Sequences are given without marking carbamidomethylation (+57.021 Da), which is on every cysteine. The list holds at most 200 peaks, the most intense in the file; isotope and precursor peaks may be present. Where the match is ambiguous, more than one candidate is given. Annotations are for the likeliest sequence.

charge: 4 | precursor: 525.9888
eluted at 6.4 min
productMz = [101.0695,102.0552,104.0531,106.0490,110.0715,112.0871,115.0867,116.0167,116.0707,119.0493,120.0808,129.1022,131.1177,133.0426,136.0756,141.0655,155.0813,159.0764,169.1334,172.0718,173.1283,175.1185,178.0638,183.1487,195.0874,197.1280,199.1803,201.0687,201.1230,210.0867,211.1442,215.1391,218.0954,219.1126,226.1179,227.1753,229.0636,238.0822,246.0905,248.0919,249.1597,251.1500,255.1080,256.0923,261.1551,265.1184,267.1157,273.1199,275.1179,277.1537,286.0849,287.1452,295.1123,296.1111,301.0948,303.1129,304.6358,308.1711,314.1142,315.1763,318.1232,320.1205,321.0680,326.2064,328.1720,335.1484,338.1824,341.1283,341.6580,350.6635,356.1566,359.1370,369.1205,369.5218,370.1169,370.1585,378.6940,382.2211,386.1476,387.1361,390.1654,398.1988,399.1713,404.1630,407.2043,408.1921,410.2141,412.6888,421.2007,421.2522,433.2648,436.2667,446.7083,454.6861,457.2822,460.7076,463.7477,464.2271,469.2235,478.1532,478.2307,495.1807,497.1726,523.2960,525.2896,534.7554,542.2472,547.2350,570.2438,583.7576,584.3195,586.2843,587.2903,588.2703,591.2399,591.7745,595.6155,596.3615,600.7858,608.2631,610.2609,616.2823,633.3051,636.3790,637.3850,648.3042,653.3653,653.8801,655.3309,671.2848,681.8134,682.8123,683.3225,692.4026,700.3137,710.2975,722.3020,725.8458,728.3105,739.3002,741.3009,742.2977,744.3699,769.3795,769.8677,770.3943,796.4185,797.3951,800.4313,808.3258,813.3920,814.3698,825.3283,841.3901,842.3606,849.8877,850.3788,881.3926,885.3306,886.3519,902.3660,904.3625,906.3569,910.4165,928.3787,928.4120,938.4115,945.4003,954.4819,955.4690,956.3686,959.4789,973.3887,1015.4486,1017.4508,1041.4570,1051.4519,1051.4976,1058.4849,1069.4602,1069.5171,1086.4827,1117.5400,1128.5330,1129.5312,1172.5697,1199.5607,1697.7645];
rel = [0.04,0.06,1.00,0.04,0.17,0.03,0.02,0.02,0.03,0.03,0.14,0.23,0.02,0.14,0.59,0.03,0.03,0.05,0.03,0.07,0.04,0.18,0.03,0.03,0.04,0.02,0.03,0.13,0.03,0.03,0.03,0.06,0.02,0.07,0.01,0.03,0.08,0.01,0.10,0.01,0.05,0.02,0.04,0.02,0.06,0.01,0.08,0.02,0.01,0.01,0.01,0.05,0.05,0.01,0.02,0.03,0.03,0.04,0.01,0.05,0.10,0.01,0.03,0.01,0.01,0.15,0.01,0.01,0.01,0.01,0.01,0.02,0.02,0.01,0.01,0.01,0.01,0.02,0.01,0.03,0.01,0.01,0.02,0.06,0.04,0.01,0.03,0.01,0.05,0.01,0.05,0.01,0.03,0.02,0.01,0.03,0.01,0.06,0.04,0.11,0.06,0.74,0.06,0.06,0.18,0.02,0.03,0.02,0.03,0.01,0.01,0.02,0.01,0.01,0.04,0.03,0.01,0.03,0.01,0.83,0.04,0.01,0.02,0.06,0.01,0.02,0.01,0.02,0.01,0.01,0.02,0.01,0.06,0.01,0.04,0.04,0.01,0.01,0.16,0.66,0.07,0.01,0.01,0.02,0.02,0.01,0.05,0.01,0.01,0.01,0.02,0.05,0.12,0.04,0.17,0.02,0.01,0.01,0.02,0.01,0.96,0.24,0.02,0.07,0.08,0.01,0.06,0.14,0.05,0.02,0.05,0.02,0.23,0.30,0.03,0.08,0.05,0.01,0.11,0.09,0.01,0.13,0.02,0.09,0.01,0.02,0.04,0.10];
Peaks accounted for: y1 +R at 175.1185; y2 +C at 335.1484; y3 +C at 495.1807; y3^2 at 248.0919; y4 +L at 608.2631; y4^2 at 304.6358; y5 +M at 739.3002; y5^2 at 370.1585; y6 +Y at 902.3660; y7 +L at 1015.4486; y8 +L at 1128.5330; y9^2 +H at 633.3051; y12^2 +SKG at 769.3795; y13 +C at 1697.7645; y15^2 +GT at 928.4120; b2 +MN at 246.0905; b3 +G at 303.1129; b4 +T at 404.1630; b7^2 +CSK at 390.1654; b9 +GH at 973.3887; b10 +L at 1086.4827; b11 +L at 1199.5607; b12^2 +Y at 681.8134; y2-NH3 at 318.1232; y3-NH3 at 478.1532; y4-NH3 at 591.2399; y6-NH3 at 885.3306; b2-NH3 at 229.0636; b3-NH3 at 286.0849; b4-H2O at 386.1476; b4-NH3 at 387.1361; b9-NH3 at 956.3686; b10-NH3 at 1069.4602; b11-NH3^2 at 591.7745; a2 at 218.0954; a3 at 275.1179; a9 at 945.4003; a10 at 1058.4849; int(GT-H2O) at 141.0655; int(GT) at 159.0764; int(NG) at 172.0718; int(GH) at 195.0874; int(LL-CO) at 199.1803; int(LL) at 227.1753; int(LY-CO) at 249.1597; int(HL) at 251.1500; int(NGT-H2O) at 255.1080; int(YM-CO) at 267.1157; int(NGT) at 273.1199; int(LY) at 277.1537; int(YM) at 295.1123; int(GHL) at 308.1711; int(CC) at 321.0680; int(LYM) at 408.1921; int(SKGH) at 410.2141; int(GHLL) at 421.2522; int(KGHL) at 436.2667; M immonium at 104.0531; H immonium at 110.0715; R-NH3 immonium at 112.0871; C(cam) immonium at 133.0426; Y immonium at 136.0756; y8+i at 1129.5312
Match: MNGTCSKGHLLYMLCCR, 99%
Molecular formula: C85H141N27O25S5; Calculated mass: 2099.9195 Da; Mass error: +3.1 ppm; From protein: Alpha-defensin 24 (Defa24, Q5G865); Position in protein: 77-93; Species: Mus musculus; Precursor neutral mass: 2099.926 Da; Residues the ladder does not order: M1-N2, S6-K7

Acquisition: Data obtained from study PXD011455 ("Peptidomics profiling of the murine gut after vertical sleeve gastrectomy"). Source species: Mus musculus. The sample: extract: 80% acetonitrile supernatant, HLB solid phase extraction, reduced and alkylated peptides. The peptides were measured without protease digestion. The instrument used was Q Exactive.